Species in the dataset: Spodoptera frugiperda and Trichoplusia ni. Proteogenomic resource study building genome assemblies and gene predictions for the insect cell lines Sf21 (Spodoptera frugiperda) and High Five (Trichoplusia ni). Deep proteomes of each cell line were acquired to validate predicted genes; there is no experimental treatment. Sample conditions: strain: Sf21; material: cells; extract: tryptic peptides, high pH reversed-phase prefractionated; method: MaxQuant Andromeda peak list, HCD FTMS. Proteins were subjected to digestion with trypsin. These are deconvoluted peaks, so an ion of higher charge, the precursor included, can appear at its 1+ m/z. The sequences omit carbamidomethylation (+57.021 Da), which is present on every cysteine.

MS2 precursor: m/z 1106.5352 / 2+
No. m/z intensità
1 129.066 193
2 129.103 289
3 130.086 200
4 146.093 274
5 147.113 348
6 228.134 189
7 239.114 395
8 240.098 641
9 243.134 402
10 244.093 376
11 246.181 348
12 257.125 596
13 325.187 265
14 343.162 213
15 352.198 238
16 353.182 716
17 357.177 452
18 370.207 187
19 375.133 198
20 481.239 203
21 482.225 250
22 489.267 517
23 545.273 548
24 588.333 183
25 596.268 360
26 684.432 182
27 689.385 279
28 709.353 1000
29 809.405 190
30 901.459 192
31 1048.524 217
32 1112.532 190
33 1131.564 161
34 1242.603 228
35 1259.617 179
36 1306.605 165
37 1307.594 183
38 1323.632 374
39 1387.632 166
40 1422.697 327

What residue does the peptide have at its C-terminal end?
K, lysine.

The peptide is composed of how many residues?
18 amino acid residues.

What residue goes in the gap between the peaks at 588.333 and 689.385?
The gap equals 101.052 and corresponds to threonine (T), which has a residue mass of 101.048.

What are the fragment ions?
147.113 (y1) | 246.181 (y2) | 489.267 (y4) | 588.333 (y5) | 689.385 (y6) | 1112.532 (y9) | 1387.632 (y11) | 257.125 (b2) | 370.207 (b3) | 129.103 (y1-H2O) | 130.086 (y1-NH3) | 901.459 (y8-CH4SO) | 1323.632 (y11-CH4SO) | 1422.697 (y12-CH4SO) | 239.114 (b2-H2O) | 240.098 (b2-NH3) | 352.198 (b3-H2O) | 353.182 (b3-NH3) | 481.239 (b4-H2O) | 482.225 (b4-NH3) | 596.268 (b5-NH3) | 709.353 (b6-NH3) | 228.134 (internal-NL) | 243.134 (internal-LE) | 244.093 (internal-EN) | 343.162 (internal-VNE) | 357.177 (internal-LEN)

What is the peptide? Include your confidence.
QQLENLVQM[Oxidation]FM[Oxidation]ETVNEVK
Estimated confidence: almost certain, 99%